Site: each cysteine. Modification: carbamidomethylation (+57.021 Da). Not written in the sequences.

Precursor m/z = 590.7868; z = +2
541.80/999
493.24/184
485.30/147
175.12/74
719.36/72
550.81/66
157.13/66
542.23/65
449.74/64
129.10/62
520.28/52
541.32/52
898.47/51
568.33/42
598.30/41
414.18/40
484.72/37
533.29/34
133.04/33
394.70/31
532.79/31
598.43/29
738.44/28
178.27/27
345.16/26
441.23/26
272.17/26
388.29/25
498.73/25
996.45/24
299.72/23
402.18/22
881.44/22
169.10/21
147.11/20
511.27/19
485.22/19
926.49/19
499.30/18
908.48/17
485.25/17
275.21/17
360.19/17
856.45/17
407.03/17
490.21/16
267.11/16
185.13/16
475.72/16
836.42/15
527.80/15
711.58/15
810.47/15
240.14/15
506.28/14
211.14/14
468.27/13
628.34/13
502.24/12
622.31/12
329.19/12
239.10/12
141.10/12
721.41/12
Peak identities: 541.80 [precursor-H3PO4(2+)], 485.30 [y4], 175.12 [y1], 157.13 [a2], 449.74 [y8-H3PO4(2+)], 898.47 [y8-H3PO4], 568.33 [y5-H3PO4], 598.30 [b6-H3PO4], 133.04 [imm(C(cam))], 738.44 [y7-H3PO4], 345.16 [b3], 498.73 [y8(2+)], 996.45 [y8], 402.18 [b4], 908.48 [b9-H3PO4], 490.21 [y8-NH3(2+)], 185.13 [b2], 836.42 [y7], 506.28 [y9-H3PO4(2+)], 468.27 [y4-NH3]
Best match: AICGLT(ph)PGRR
Confidence: firm
Chemical formula: C45H82N17O16PS
Matched intensity: 57%
Bond coverage: 5 of 9
Residues whose order the peaks leave open: A1-I2, L5-T6, P7-R9

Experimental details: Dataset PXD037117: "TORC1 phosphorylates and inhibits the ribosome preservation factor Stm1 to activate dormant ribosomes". The study's record names Saccharomyces cerevisiae and Homo sapiens. The mass spectrometer used for acquisition was Orbitrap Fusion Lumos.